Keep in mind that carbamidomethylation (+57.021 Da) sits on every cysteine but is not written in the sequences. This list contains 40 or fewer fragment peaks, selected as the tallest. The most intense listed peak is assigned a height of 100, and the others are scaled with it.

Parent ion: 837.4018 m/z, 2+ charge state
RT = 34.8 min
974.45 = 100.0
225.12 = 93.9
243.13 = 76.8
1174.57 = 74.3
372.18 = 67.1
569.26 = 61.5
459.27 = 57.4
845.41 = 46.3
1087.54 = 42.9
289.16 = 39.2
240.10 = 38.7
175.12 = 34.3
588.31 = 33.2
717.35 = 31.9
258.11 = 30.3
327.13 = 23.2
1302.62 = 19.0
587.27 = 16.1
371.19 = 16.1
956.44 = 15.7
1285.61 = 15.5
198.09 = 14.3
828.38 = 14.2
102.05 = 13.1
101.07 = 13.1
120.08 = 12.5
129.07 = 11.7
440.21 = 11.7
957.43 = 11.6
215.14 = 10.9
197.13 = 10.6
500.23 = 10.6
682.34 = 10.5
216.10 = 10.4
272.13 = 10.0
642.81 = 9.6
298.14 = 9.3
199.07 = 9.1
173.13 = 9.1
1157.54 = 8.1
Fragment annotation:
y1: 175.12
y2: 289.16
y4: 459.27
y5: 588.31
y6: 717.35
y7: 845.41
y8: 974.45
y9: 1087.54
y10: 1174.57
y11: 1302.62
b2: 243.13
b3: 372.18
b4: 500.23
b5: 587.27
y2-NH3: 272.13
y8-H2O: 956.44
y8-NH3: 957.43
y10-NH3: 1157.54
y11-H2O++: 642.81
b2-H2O: 225.12
b5-H2O: 569.26
b6-H2O: 682.34
a1: 102.05
a2: 215.14
internal-QS-H2O: 198.09
internal-QS: 216.10
internal-EQ-H2O: 240.10
internal-EQ: 258.11
internal-IEQ: 371.19
Q immonium: 101.07
Best hit: [Acetyl]-SIEQSIEQEEGLNR
Estimated confidence: very high, 99%
Other possibilities: -
PTMs: acetylation on the N-terminus; Matched intensity: 89%; Bonds covered: 11 of 13; From protein: Syntaxin-1A (STX1A, Q16623); Location: 95-108; Organism: Homo sapiens; Observed mass: 1672.789 Da; Order taken from the database: S1-I2, G11-L12

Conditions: The sample was obtained from Homo sapiens. Recorded for this sample: run type: fraction series; material: post-mortem brain tissue; clinical group: dementia; fraction: ERLIC fraction 15. The proteins were cleaved with trypsin. Peptides were fragmented with HCD.